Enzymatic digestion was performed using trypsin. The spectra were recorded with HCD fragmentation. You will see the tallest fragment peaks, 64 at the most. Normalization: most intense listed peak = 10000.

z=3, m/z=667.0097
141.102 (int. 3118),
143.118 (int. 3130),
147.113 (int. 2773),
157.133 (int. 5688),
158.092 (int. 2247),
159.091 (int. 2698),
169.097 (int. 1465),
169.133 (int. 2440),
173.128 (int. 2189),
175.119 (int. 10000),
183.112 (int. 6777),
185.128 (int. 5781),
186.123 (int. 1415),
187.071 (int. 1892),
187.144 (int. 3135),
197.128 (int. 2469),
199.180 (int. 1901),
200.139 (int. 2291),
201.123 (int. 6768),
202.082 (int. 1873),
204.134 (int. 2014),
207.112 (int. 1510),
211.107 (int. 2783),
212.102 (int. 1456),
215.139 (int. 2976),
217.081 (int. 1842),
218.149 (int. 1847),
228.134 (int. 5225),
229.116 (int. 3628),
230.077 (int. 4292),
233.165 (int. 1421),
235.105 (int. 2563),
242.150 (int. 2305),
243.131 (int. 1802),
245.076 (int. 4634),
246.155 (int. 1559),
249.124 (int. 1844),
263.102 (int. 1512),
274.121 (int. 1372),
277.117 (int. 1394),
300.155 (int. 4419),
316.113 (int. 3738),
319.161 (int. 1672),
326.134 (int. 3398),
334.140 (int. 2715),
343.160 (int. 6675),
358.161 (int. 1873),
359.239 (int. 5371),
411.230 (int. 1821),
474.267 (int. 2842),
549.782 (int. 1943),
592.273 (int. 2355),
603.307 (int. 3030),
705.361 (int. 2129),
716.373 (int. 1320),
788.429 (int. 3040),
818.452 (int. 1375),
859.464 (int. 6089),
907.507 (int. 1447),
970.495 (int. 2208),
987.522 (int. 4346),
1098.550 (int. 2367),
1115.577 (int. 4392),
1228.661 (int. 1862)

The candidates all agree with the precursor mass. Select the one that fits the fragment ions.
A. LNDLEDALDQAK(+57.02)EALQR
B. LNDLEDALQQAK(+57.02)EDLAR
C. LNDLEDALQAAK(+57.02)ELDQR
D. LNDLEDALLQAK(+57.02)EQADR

B

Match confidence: 90%
Peak annotations:
175.12	y1
246.16	y2
359.24	y3
474.27	y4
603.31	y5
788.43	y6
859.46	y7
987.52	y8
1115.58	y9
1228.66	y10
228.13	b2
343.16	b3
158.09	y1-NH3
970.50	y8-NH3
1098.55	y9-NH3
549.78	y9-NH3^2+
211.11	b2-NH3
326.13	b3-NH3
200.14	a2
300.16	internal DAL
316.11	internal EDA
358.16	internal DLE